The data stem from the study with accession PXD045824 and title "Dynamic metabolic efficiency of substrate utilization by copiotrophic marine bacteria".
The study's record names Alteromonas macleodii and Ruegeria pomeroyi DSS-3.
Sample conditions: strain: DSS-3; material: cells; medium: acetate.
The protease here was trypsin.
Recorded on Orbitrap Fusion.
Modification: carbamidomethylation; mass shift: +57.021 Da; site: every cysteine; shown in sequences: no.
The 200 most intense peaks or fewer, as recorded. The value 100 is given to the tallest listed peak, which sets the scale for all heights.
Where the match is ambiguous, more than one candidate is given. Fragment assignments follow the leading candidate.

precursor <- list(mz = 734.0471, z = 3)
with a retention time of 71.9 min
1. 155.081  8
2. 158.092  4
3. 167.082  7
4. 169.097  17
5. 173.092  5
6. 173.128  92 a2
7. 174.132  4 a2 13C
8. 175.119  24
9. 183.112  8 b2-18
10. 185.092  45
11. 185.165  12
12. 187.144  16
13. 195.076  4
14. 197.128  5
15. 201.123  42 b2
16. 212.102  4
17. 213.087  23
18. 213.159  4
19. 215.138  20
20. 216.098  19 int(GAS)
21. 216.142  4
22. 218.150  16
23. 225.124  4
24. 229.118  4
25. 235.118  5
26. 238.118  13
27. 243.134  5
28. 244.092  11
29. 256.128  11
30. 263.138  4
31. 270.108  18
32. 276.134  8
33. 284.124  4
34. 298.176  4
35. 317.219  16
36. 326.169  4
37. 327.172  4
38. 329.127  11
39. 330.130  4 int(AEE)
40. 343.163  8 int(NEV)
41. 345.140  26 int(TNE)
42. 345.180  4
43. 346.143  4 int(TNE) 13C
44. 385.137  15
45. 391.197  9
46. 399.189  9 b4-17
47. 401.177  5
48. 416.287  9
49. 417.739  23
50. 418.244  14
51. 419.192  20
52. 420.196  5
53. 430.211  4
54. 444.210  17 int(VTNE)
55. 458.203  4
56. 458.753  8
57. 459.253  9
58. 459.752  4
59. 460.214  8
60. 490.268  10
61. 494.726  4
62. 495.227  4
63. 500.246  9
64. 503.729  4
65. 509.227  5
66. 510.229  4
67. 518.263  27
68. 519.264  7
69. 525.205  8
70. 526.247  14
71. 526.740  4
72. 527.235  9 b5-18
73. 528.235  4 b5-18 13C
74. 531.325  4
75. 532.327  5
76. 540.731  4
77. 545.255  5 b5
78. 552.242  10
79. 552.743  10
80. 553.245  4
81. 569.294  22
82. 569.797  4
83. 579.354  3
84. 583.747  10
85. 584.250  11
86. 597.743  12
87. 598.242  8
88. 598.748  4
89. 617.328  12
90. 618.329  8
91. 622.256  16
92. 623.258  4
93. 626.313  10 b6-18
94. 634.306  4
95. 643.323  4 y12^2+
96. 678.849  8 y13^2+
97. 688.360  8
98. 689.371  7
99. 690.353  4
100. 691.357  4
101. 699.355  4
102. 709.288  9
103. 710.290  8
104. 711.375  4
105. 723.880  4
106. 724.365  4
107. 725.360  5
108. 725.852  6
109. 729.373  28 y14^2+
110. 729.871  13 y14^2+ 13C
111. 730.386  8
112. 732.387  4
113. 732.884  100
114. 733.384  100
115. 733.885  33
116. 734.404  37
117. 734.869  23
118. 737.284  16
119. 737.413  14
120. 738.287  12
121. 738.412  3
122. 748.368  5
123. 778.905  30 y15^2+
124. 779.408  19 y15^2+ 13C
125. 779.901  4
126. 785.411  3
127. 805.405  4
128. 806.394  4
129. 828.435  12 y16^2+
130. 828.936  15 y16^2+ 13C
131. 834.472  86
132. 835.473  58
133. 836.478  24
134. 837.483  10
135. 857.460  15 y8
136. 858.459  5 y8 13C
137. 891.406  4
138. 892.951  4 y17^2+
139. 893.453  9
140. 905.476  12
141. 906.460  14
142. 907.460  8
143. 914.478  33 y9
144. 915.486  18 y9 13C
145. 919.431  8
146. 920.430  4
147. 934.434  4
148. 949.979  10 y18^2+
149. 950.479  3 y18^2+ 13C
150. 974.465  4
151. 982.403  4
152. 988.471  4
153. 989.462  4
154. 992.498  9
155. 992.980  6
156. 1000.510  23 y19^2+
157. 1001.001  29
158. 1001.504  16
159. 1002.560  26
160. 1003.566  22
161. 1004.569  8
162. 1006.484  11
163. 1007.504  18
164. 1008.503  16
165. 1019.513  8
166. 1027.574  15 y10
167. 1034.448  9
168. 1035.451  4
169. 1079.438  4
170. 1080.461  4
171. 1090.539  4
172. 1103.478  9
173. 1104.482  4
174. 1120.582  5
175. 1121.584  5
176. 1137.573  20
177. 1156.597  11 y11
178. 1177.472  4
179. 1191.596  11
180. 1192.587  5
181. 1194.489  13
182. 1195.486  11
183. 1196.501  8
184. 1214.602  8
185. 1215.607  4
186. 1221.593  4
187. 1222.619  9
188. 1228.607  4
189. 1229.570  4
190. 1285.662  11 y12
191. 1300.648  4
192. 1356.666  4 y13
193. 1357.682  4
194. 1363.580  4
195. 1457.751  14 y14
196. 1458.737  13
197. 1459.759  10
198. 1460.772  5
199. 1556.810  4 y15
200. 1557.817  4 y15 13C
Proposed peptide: TVTNEVVTAEELGGASTHTRK
How sure: confident
Other contenders: none found
PTMs: none; Molecular formula: C91H154N28O35; Calculated monoisotopic mass: 2199.1131 Da; Precursor mass error: +2.9 ppm; Share of listed intensity explained: 24%; Backbone bonds with an ion: 12 of 20; Protein: Propionyl-CoA carboxylase beta chain (pccB, Q5LUG0); Residues: 200-220; Protein's organism: Ruegeria pomeroyi; Neutral mass: 2199.119 Da
Apparently also in the isolation window: DPGDSQHPSLCPAPGTYVVAK, charge 3, m/z 732.68; its peaks: 213.087 b2, 218.150 y2, 270.108 b3, 317.219 y3, 385.137 b4, 416.287 y4, 579.354 y5, 737.284 b7, 834.472 y8, 1002.560 y10, 1034.448 b10, 1194.489 b11, 1459.759 y14